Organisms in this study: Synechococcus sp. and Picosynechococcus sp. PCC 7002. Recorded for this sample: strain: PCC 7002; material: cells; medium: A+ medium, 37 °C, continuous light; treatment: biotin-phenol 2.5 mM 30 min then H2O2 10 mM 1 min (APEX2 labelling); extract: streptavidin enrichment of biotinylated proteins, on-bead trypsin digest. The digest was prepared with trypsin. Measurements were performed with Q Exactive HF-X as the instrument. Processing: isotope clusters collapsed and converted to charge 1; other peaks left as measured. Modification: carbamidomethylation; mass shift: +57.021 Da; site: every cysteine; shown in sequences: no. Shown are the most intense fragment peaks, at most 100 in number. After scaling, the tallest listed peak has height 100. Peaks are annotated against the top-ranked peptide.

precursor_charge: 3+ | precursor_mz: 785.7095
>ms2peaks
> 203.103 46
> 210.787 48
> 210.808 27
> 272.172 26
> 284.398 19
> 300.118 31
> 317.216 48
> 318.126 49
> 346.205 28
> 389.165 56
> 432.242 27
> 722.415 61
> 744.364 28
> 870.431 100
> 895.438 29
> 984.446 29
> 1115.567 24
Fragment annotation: 317.216 (y(3)+); 432.242 (y(4)+); 870.431 (y(8)+); 984.446 (y(9)+); 203.103 (b(2)+); 318.126 (b(3)+); 389.165 (b(4)+); 300.118 (b(3)-H2O+)
Top candidate: TTDAIGGIM[Oxidation]ISASHNPPEDN[Deamidated]GIK
Confidence in the match: 0.85
Alternatives: TTDAIGGIMISASH[Oxidation]NPPEDN[Deamidated]GIK 0.05
PTMs: oxidation on M9 and deamidation on N20; Chemical formula: C98H159N27O38S; Monoisotopic mass: 2354.1060 Da; Precursor error: +0.3 ppm; Source protein: Phosphoglucosamine mutase (glmM, B1XP15); Residues: 117-139; Precursor neutral mass: 2354.107 Da